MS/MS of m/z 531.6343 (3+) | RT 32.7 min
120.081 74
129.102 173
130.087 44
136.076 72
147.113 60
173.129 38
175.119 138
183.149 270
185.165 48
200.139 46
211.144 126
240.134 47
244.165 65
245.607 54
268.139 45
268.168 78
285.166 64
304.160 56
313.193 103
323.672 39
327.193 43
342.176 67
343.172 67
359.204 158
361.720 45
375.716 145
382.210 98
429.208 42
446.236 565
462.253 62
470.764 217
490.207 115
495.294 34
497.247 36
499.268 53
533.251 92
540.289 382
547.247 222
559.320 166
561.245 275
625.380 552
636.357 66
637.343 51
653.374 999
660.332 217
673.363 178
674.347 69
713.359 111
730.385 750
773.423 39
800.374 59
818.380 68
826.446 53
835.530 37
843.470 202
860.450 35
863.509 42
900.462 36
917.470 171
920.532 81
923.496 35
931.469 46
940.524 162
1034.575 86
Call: QRPTGIPLGNISPSR 0.99
Mods: none; Theoretical neutral mass: 1591.8794 Da; Explained intensity: 69%; Bonds covered: 10 of 14; Observed mass: 1591.881 Da; Residues whose order the peaks leave open: Q1-R2, P3-G5, P13-S14
Marked peaks: 175.119 y1, 359.204 y3, 446.236 y4, 559.320 y5, 673.363 y6, 730.385 y7, 843.470 y8, 940.524 y9, 470.764 y9^2, 285.166 b2, 540.289 b5, 653.374 b6, 327.193 b6^2, 375.716 b7^2, 863.509 b8, 920.532 b9, 1034.575 b10, 342.176 y3-NH3, 429.208 y4-NH3, 713.359 y7-NH3, 826.446 y8-NH3, 923.496 y9-NH3, 462.253 y9-NH3^2, 268.139 b2-NH3, 625.380 a6, 183.149 internal IP-CO, 211.144 internal IP, 268.168 internal GIP, 382.210 internal PLGN, 495.294 internal PLGNI

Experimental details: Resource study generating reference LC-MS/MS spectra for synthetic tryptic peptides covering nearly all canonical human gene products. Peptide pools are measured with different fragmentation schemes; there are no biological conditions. Fragmentation was carried out by HCD. Material: synthetic peptides.